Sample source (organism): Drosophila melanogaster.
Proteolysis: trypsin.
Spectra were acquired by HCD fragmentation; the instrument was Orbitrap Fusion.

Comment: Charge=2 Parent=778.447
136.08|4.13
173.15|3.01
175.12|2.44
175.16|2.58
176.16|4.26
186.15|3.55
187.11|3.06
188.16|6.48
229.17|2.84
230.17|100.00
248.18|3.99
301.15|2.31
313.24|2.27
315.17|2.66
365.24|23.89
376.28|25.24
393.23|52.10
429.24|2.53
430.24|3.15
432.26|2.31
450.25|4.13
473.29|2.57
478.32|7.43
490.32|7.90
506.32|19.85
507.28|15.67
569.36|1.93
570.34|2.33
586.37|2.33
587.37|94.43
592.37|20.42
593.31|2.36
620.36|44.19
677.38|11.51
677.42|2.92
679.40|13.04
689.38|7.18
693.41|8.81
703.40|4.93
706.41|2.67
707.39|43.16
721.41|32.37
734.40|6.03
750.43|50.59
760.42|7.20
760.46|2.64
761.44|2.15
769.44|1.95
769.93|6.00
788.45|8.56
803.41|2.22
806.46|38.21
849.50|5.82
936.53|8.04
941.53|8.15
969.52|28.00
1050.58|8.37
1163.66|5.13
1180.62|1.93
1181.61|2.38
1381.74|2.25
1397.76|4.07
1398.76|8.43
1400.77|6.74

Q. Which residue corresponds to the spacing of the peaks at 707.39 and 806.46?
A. The peaks are 99.07 apart, matching valine (V) with residue mass 99.07.

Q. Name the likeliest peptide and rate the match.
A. [TMT6plex]-YLNSVYPNK[TMT6plex], 0.99

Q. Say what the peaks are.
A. 136.08 (imm Y) | 187.11 (int(SV)) | 230.17 (whole tag) | 301.15 (int(NSV)) | 315.17 (int(LNS)) | 365.24 (a(1)) | 376.28 (y(1)) | 393.23 (b(1)) | 473.29 (y(2)-NH3) | 478.32 (a(2)) | 490.32 (y(2)) | 506.32 (b(2)) | 569.36 (y(3)-H2O) | 570.34 (y(3)-NH3) | 587.37 (y(3)) | 592.37 (a(3)) | 620.36 (b(3)) | 679.40 (a(4)) | 689.38 (b(4)-H2O) | 707.39 (b(4)) | 750.43 (y(4)) | 769.44 (precursor-H2O^2) | 769.93 (precursor-NH3^2) | 788.45 (b(5)-H2O) | 806.46 (b(5)) | 849.50 (y(5)) | 936.53 (y(6)) | 941.53 (a(6)) | 969.52 (b(6)) | 1050.58 (y(7)) | 1163.66 (y(8)) | 1180.62 (b(8))

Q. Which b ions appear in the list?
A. b1, b2, b3, b4, b5, b6 and b8.

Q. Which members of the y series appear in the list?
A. y1, y2, y3, y4, y5, y6, y7 and y8.

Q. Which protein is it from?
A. Adipocyte plasma membrane-associated protein Hemomucin (Hmu, Q9VB46), residues 327 to 335.